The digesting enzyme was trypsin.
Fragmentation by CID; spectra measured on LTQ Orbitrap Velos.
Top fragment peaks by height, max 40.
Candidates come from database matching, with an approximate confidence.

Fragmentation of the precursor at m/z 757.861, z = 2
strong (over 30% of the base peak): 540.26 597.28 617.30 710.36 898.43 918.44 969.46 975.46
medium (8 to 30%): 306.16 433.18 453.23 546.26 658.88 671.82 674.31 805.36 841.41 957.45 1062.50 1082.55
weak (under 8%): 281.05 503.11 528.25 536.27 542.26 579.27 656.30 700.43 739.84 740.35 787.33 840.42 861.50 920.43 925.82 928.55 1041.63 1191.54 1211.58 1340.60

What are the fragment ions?
306.16 → y2
433.18 → b4
453.23 → y3
528.25 → b5-18
540.26 → y4
546.26 → b5
579.27 → y5-18
597.28 → y5
617.30 → b6
656.30 → b7-18
671.82 → y12^2+
674.31 → b7
710.36 → y6
805.36 → b8
841.41 → y7
898.43 → y8
918.44 → b9
957.45 → b10-18
969.46 → y9
975.46 → b10
1062.50 → b11
1082.55 → y10
1191.54 → b12-18
1340.60 → b13

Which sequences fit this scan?
TAMEIAGMIGSFMR
Conf.: 0.99

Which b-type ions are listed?
b4, b5, b6, b7, b8, b9, b10, b11 and b13.

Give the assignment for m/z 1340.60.
The peak at m/z 1340.60 is assigned to b13, which represents the first 13 residues (TAMEIAGMIGSFM), charge 1+.

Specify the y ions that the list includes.
y2, y3, y4, y5, y6, y7, y8, y9, y10 and y12.